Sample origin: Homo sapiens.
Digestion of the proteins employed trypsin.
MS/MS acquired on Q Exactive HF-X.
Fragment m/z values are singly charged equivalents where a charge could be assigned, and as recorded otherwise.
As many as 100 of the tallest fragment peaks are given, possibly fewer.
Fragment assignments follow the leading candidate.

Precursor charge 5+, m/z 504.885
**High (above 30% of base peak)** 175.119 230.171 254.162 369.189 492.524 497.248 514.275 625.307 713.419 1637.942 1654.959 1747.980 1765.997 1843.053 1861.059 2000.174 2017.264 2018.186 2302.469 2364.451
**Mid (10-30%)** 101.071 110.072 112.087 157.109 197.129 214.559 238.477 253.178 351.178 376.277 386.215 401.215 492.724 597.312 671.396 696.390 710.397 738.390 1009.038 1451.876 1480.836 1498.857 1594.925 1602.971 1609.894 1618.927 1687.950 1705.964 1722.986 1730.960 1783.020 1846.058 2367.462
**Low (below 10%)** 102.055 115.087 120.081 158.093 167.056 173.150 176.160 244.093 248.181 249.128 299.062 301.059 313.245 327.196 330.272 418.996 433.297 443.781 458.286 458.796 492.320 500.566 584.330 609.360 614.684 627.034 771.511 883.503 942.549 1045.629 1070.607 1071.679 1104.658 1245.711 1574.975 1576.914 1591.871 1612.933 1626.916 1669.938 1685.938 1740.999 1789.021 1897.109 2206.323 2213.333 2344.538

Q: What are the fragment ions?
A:
* 175.119 = y1 +R
* 401.215 = y3 +PE
* 713.419 = y5 +RR
* 238.477 = y5+++
* 1654.959 = y12
* 1783.020 = y13 +Q
* 254.162 = b2 +RP
* 369.189 = b3 +D
* 497.248 = b4 +Q
* 249.128 = b4++
* 625.307 = b5 +Q
* 738.390 = b6 +L
* 157.109 = y1-H2O
* 158.093 = y1-NH3
* 696.390 = y5-NH3
* 1451.876 = y10-NH3
* 1637.942 = y12-NH3
* 1765.997 = y13-NH3
* 883.503 = y13-NH3++
* 351.178 = b3-H2O
* 597.312 = a5
* 710.397 = a6
* 244.093 = int(GEG)
* 101.071 = immonium Q
* 102.055 = immonium E
* 112.087 = immonium R-NH3
* 230.171 = intact tag

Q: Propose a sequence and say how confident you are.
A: RPDQQLQGEGK(tmt)IIDRRPER (prob. 99%)

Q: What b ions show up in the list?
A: b2, b3, b4, b5 and b6.